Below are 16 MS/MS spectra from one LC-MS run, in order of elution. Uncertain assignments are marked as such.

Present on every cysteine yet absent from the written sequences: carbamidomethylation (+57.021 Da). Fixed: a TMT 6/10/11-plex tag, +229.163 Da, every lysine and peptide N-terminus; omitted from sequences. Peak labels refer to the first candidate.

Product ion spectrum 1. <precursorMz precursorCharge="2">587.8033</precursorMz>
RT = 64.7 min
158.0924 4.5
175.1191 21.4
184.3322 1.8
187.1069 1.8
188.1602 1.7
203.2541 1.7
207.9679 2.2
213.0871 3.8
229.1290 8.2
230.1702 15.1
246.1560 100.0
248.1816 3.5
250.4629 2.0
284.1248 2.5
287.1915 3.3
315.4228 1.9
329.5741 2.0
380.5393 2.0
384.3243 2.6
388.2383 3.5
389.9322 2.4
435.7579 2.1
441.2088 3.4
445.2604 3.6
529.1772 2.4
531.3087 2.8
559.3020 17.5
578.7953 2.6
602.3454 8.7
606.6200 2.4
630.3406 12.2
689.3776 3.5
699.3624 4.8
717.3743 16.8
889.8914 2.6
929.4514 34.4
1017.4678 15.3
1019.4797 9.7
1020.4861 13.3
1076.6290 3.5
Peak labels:
- y1, 175.1191
- y2, 246.1560
- b1, 287.1915
- b2, 388.2383
- b3, 445.2604
- b4, 559.3020
- b5, 630.3406
- b6, 717.3743
- b8, 929.4514
- y1-NH3, 158.0924
- y2-NH3, 229.1290
- y4-NH3, 441.2088
- b6-H2O, 699.3624
- a4, 531.3087
- a5, 602.3454
- a6, 689.3776
- parent-H2O^2+, 578.7953
- internal-PD, 213.0871
- internal-PDA, 284.1248
- intact tag, 230.1702
Proposed sequence: GTGNASPDAR
Match confidence: 0.98
Competing matches: -
Molecular formula: C44[13C]4H80N15[15N]O18 | Bond coverage: 8 of 9 | Organism: Homo sapiens

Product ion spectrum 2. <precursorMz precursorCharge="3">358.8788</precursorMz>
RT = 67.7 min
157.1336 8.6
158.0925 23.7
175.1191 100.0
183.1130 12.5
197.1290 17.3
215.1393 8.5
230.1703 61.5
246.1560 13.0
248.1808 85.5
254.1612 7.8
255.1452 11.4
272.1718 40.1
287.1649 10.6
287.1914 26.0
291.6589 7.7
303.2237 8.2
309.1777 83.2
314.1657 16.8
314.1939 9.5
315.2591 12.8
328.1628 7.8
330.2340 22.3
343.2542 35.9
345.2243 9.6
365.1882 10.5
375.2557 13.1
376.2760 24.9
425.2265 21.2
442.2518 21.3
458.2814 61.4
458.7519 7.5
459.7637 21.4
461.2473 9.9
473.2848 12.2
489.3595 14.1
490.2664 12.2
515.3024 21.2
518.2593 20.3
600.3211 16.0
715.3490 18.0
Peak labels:
- y1, 175.1191
- y5^2+, 309.1777
- b1, 343.2542
- b2, 458.2814
- b3, 515.3024
- y1-NH3, 158.0925
- y2-NH3, 314.1939
- y3-NH3, 442.2518
- y5-NH3, 600.3211
- y6-NH3, 715.3490
- a1, 315.2591
- intact tag, 230.1703
Proposed sequence: LDGTQRR
Match confidence: 0.65
Competing matches: -

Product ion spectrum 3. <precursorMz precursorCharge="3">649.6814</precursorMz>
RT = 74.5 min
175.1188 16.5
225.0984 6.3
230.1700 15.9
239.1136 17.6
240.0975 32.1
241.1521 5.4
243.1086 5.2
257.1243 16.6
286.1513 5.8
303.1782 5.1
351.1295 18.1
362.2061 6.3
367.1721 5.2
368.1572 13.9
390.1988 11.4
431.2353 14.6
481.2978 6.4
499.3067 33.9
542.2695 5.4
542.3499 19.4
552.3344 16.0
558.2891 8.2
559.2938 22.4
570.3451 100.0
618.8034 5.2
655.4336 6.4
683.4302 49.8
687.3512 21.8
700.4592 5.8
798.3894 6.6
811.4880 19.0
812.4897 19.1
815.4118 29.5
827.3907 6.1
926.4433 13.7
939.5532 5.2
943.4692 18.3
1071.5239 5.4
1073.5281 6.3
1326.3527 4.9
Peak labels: none
Proposed sequence: not identified

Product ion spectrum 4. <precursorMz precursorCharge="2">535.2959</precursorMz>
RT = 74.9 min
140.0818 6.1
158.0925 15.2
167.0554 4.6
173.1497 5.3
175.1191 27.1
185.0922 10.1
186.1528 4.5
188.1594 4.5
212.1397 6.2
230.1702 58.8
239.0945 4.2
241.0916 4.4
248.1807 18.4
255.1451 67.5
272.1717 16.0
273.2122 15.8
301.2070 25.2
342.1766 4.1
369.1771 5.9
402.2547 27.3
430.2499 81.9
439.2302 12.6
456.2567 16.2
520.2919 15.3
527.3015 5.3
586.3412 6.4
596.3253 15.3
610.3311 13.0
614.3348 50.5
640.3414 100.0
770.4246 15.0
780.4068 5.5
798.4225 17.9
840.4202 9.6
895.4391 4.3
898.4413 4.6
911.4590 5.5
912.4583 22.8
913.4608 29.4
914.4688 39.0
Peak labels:
- y1, 175.1191
- y2, 272.1717
- y4, 456.2567
- y6, 640.3414
- b1, 301.2070
- b2, 430.2499
- b3, 527.3015
- b4, 614.3348
- b6, 798.4225
- y1-NH3, 158.0925
- y2-NH3, 255.1451
- y3-NH3, 342.1766
- y4-NH3, 439.2302
- b4-H2O, 596.3253
- b6-H2O, 780.4068
- a1, 273.2122
- a2, 402.2547
- a4, 586.3412
- a6, 770.4246
- internal-PS, 185.0922
- internal-PSPS, 369.1771
- intact tag, 230.1702
Proposed sequence: AEPSPSPR
Match confidence: 0.85
Competing matches: -
Molecular formula: C43[13C]4H77N12[15N]O15 | Bond coverage: 6 of 7 | Organism: Homo sapiens

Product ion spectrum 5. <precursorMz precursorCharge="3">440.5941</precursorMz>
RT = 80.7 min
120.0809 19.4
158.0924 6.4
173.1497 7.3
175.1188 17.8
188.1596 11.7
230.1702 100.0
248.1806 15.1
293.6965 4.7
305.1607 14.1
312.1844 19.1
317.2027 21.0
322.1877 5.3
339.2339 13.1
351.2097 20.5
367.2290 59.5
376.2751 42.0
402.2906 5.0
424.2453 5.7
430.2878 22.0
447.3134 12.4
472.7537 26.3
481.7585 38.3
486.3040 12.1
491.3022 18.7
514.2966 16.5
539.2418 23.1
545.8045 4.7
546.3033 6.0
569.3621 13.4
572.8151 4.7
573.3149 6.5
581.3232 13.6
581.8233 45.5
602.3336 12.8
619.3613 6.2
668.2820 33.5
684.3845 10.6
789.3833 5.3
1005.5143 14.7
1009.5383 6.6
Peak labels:
- y1, 376.2751
- y2, 491.3022
- y3, 619.3613
- b1, 317.2027
- b2, 430.2878
- b3^2+, 293.6965
- b4^2+, 351.2097
- b6^2+, 472.7537
- y3-NH3, 602.3336
- b3-NH3, 569.3621
- b4-NH3, 684.3845
- a2, 402.2906
- intact tag, 230.1702
Proposed sequence: SLRDQDK
Match confidence: 0.90
Competing matches: -
Molecular formula: C50[13C]8H100N14[15N]2O18 | Bond coverage: 6 of 6 | Organism: Homo sapiens

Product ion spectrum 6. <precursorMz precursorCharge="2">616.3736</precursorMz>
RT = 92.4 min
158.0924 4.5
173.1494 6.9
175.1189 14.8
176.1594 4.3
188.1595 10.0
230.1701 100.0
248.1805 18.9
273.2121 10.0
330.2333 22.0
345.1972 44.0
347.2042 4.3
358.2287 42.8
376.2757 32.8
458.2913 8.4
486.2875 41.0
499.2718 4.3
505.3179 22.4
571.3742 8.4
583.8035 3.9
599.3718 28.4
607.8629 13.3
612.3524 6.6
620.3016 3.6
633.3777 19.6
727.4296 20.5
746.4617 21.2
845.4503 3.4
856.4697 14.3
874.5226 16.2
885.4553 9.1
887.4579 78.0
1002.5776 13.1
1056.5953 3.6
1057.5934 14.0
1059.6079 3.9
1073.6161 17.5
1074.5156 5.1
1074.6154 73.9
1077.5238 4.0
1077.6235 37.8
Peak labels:
- y1, 376.2757
- y4, 633.3777
- y5, 746.4617
- y6, 874.5226
- b1, 358.2287
- b2, 486.2875
- b3, 599.3718
- b6, 856.4697
- a1, 330.2333
- a2, 458.2913
- a3, 571.3742
- parent-NH3^2+, 607.8629
- intact tag, 230.1701
Proposed sequence: QQIAEGK
Match confidence: 0.15
Competing matches: QQIAGEK (confidence 0.15)
The order of two neighbouring residues is in doubt.
Another precursor seems to contribute: DPGISGEATR, 2+, precursor 616.33. Ions: y1 175.1189, y3 347.2042, b3 499.2718, b4 612.3524, y6 620.3016, b7 885.4553, y9 887.4579

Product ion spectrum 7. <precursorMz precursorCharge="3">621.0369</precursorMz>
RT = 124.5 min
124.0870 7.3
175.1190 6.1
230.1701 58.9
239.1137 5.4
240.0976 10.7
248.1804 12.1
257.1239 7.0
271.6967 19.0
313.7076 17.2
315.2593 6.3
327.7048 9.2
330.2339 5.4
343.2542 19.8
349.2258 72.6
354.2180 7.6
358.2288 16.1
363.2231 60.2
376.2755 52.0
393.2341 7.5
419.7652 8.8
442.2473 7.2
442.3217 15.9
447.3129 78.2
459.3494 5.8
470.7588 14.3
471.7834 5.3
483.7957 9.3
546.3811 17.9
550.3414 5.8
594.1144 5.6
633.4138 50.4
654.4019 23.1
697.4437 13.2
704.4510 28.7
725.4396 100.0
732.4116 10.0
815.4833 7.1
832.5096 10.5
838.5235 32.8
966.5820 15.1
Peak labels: none
Proposed sequence: not identified

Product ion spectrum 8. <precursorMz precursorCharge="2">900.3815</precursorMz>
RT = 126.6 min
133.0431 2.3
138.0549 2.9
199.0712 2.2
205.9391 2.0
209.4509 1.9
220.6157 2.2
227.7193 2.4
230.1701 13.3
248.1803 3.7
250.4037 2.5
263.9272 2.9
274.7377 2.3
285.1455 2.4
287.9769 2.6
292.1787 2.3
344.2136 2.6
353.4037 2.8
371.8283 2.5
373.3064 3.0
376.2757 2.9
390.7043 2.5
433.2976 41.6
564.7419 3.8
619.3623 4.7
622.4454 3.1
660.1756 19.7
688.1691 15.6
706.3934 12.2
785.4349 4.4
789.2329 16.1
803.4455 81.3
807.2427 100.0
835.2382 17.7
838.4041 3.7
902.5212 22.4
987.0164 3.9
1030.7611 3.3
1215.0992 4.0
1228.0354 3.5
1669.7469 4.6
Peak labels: none
Proposed sequence: unidentified

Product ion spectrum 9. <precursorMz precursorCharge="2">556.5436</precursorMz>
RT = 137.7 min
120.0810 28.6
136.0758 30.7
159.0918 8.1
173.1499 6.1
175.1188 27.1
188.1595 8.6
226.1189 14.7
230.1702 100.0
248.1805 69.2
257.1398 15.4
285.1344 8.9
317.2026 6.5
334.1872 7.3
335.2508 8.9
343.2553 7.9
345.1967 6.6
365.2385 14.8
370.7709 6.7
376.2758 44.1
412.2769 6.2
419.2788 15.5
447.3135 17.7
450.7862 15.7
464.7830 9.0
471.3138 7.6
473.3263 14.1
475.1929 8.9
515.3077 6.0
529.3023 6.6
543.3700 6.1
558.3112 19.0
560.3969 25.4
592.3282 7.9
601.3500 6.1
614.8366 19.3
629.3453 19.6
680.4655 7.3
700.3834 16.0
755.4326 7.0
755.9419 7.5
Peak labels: none
Proposed sequence: no reliable match

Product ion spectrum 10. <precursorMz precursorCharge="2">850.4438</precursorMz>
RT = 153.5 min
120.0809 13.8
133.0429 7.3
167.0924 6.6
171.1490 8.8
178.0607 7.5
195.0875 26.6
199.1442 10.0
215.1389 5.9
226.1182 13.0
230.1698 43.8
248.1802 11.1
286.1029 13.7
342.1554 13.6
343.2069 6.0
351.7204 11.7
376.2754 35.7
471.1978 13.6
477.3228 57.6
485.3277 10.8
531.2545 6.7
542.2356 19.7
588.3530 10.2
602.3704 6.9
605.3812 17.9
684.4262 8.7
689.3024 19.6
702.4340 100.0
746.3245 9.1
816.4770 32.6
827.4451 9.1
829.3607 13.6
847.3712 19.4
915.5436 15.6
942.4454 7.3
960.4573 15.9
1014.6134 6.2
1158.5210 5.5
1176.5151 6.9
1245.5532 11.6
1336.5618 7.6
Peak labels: none
Proposed sequence: unknown

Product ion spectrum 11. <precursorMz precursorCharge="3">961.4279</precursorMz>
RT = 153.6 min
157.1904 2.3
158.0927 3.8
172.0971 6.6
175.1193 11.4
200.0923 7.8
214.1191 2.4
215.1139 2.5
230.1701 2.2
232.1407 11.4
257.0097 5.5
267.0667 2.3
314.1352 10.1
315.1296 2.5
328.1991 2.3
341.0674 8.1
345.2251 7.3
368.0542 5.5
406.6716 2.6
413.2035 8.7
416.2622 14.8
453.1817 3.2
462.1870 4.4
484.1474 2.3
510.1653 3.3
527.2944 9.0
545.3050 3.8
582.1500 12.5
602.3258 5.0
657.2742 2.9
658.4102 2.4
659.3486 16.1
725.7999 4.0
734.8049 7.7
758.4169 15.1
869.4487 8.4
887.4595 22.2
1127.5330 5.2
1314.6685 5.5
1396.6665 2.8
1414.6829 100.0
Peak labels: none
Proposed sequence: unidentified

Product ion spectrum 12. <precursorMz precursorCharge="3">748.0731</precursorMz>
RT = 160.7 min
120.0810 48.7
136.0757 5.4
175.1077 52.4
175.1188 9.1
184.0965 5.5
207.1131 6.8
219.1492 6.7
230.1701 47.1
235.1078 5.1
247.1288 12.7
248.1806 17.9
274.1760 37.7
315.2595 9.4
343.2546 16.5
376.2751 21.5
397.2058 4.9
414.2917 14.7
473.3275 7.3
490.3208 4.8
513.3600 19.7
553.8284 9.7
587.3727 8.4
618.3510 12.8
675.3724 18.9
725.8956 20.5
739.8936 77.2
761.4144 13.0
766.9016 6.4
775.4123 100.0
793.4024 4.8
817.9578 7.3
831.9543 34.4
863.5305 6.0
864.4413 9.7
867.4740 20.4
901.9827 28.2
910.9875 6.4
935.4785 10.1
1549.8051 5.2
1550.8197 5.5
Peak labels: none
Proposed sequence: no reliable match

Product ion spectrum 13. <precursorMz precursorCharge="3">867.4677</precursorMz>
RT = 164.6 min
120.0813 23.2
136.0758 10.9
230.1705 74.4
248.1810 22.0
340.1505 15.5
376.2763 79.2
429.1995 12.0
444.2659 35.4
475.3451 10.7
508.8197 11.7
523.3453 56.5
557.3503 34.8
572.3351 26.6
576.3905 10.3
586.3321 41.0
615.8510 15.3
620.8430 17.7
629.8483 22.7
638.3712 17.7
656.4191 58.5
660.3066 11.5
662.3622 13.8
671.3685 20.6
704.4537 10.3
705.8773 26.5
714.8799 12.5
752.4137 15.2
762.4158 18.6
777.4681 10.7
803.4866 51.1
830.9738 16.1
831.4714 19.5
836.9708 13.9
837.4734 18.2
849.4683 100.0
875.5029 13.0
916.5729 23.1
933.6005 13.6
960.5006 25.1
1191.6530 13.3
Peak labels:
- y1, 376.2763
- y2, 523.3453
- y3, 638.3712
- y4, 752.4137
- y5, 849.4683
- b2, 444.2659
- b3, 557.3503
- b4, 656.4191
- b5, 803.4866
- b6, 916.5729
- y6-NH3, 960.5006
- imm. F, 120.0813
- intact tag, 230.1705
Proposed sequence: VDLVFLM[+15.9949]DGSTSIQPNDFK
Match confidence: 0.90
Competing matches: -
Molecular formula: C111[13C]8H188N24[15N]2O36S | Bond coverage: 10 of 18 | Organism: Homo sapiens

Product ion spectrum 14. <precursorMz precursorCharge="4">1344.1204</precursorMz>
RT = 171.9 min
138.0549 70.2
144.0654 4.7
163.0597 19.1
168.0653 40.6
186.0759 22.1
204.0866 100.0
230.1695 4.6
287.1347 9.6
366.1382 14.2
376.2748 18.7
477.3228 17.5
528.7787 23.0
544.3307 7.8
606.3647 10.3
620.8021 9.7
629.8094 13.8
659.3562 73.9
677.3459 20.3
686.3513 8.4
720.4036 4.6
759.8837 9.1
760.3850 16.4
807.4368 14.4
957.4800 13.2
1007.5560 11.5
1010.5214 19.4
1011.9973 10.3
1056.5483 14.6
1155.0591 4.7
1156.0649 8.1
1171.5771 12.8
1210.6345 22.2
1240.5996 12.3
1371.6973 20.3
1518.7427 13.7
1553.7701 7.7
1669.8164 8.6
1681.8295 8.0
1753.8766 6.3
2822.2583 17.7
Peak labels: none
Proposed sequence: none found

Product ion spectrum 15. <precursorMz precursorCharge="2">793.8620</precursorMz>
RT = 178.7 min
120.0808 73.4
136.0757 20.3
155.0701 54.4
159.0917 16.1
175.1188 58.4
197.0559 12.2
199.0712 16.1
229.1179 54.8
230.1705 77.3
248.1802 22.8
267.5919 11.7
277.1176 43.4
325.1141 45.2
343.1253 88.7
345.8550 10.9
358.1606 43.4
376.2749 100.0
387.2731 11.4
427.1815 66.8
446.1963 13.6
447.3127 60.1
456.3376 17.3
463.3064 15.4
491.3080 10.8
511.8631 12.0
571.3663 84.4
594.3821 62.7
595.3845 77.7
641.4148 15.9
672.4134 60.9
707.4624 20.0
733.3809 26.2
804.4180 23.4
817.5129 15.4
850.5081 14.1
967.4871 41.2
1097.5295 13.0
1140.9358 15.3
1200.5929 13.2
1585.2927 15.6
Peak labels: none
Proposed sequence: no confident match

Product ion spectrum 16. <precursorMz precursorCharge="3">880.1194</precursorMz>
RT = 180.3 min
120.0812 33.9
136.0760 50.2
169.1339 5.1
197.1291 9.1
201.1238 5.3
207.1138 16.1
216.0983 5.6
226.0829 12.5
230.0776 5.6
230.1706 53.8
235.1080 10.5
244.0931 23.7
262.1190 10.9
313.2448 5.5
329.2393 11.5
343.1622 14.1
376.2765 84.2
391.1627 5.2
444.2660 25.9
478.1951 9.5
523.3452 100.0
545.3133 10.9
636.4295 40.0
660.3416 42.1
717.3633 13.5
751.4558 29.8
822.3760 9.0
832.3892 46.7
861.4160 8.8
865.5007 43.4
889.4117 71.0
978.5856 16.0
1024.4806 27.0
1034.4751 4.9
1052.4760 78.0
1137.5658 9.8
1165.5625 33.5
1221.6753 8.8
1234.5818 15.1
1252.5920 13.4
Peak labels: none
Proposed sequence: no reliable match

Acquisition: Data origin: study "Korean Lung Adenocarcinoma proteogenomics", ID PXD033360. Material from Homo sapiens was analysed. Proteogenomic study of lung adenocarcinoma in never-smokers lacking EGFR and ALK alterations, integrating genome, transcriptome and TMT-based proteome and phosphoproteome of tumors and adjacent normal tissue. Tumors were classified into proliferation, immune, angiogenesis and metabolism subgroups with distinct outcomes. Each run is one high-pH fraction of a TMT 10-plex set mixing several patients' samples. Sample details: material: lung tissue; clinical group: never-smoker lung adenocarcinoma without EGFR or ALK alteration; extract: tryptic peptides, high-pH reversed-phase fraction, global proteome; fraction: 13. Cleavage enzyme: trypsin. Instrument and fragmentation method: Q Exactive, HCD.